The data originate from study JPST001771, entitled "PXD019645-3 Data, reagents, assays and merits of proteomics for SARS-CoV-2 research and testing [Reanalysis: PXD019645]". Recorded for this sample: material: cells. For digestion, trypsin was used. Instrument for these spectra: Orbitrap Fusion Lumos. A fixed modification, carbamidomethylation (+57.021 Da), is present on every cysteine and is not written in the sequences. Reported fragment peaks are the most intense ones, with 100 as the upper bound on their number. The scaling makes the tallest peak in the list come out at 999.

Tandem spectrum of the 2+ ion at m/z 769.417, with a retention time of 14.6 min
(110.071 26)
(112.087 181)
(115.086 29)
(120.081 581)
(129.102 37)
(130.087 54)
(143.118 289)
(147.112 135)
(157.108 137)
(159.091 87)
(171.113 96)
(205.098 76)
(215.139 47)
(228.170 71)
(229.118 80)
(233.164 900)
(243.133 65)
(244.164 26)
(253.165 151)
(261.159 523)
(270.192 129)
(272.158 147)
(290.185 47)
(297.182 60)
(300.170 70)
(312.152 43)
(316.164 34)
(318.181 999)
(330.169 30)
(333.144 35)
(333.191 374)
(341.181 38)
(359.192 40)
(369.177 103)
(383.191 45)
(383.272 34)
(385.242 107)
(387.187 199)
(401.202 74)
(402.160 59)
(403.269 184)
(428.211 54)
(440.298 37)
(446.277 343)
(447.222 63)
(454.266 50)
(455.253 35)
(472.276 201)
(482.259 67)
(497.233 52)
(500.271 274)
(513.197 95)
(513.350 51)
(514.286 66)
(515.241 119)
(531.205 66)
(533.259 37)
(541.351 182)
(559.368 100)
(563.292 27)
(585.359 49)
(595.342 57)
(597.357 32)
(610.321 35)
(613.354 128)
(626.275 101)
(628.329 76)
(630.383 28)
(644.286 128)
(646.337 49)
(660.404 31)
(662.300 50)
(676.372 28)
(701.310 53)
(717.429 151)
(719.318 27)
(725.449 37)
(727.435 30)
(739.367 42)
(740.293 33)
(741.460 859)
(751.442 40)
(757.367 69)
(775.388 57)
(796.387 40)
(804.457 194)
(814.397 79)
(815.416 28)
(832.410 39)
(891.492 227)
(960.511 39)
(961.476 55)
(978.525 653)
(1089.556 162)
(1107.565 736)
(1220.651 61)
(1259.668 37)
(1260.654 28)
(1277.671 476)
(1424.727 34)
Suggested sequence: LFGIESSSGTILWK 99%
PTMs: none
Elemental formula: C72H112N16O21
Calculated monoisotopic mass: 1536.8188 Da
Cleavages seen: 12 of 13
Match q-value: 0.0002
Order not fixed by the main ion series: T10-I11
Labelled peaks: {"F immonium": 120.081, "y1-H2O": 129.102, "y1-NH3": 130.087, "internal GI-CO": 143.118, "y1": 147.112, "W immonium": 159.091, "internal GI": 171.113, "internal FG": 205.098, "internal TI": 215.139, "a2": 233.164, "internal IE": 243.133, "b2": 261.159, "internal GTI": 272.158, "a3": 290.185, "b3-H2O": 300.170, "y2-NH3": 316.164, "b3": 318.181, "y2": 333.191, "internal SGTI": 359.192, "internal GTIL": 385.242, "internal GIES": 387.187, "y3": 446.277, "internal FGIE": 447.222, "y4-H2O": 541.351, "y5": 660.404, "y6": 717.429, "y7": 804.457, "y8": 891.492, "y9-H2O": 960.511, "y9": 978.525, "y10-H2O": 1089.556, "y10": 1107.565, "y11": 1220.651, "y12-H2O": 1259.668, "y12-NH3": 1260.654, "y12": 1277.671, "y13": 1424.727}